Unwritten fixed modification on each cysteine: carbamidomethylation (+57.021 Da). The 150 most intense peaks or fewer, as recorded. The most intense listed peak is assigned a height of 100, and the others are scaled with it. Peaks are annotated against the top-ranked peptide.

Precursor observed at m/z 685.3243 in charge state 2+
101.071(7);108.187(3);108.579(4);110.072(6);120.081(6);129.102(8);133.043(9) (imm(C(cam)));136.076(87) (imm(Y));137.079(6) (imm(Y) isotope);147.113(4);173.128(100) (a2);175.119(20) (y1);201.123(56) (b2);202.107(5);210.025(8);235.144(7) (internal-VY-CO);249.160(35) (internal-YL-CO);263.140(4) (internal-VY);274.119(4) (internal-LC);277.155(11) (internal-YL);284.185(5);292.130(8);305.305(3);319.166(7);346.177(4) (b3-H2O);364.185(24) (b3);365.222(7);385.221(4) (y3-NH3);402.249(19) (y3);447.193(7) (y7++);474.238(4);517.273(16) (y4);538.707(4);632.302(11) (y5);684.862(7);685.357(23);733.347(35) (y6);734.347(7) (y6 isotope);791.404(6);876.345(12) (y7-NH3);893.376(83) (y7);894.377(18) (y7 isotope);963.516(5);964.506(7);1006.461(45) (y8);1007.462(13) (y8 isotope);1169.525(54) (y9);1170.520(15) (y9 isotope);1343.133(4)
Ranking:
  TVYLCTDDNLR - confident, 99%
Modifications: only the fixed ones | Elemental formula: C57H92N16O21S | Monoisotopic mass: 1368.6344 Da | Matched intensity: 83% | Neutral mass: 1368.634 Da

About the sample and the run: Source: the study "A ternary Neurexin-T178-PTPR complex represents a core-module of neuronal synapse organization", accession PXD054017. Species in the dataset: Mus musculus and Rattus norvegicus. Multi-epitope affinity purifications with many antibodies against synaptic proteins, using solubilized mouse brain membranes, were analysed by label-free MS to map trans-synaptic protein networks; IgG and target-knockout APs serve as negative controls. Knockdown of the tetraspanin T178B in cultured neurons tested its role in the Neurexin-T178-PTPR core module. Sample conditions: genotype: T178B knockdown (shRNA); treatment: affinity purification with anti-PTPRS; method: Q Exactive HF-X, HCD top25. Proteins were cut into peptides with trypsin.